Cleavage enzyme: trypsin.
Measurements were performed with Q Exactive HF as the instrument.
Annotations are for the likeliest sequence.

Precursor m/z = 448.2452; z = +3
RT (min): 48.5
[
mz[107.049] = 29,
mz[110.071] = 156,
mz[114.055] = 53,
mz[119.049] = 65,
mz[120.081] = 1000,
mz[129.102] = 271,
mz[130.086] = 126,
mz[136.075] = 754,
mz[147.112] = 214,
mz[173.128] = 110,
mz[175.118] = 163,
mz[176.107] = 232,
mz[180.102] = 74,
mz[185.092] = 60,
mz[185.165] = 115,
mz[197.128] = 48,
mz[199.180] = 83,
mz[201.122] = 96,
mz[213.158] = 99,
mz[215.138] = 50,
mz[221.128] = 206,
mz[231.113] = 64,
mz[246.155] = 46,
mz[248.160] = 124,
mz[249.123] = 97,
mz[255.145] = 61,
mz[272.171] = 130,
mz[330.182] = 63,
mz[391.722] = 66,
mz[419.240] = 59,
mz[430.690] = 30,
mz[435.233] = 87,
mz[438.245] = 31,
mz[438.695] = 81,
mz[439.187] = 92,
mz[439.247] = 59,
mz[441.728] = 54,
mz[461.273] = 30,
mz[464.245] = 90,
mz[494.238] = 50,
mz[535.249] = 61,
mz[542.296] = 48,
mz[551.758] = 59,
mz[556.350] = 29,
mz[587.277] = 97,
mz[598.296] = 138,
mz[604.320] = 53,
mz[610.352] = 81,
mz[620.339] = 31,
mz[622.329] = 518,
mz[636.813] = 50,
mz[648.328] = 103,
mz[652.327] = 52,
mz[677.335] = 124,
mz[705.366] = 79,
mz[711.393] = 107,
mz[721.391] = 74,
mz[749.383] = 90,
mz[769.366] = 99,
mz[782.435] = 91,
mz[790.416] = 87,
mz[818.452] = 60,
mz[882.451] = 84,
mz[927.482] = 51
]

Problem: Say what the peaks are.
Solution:
m/z 147.112: y1+
m/z 438.245: y4+
m/z 622.329: y6+
m/z 769.366: y7+
m/z 882.451: y8+
m/z 441.728: y8++
m/z 249.123: b2+
m/z 461.273: b4+
m/z 721.391: b6+
m/z 818.452: b7+
m/z 129.102: y1-H2O+
m/z 130.086: y1-NH3+
m/z 604.320: y6-H2O+
m/z 705.366: y7-CH4SO+
m/z 231.113: b2-H2O+
m/z 330.182: b3-H2O+
m/z 556.350: b5-H2O+
m/z 221.128: a2+
m/z 110.071: Imm-H
m/z 120.081: Imm-F

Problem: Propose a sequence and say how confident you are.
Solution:
  FTVLLM[+15.9949]PSGPHK | confident, 99%

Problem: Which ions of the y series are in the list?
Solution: y1, y4, y6, y7 and y8.

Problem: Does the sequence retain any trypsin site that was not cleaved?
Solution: It has none.

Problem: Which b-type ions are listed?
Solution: b2, b4, b6 and b7.

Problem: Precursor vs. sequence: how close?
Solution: The computed m/z is 448.2444; the error is therefore +1.7 ppm.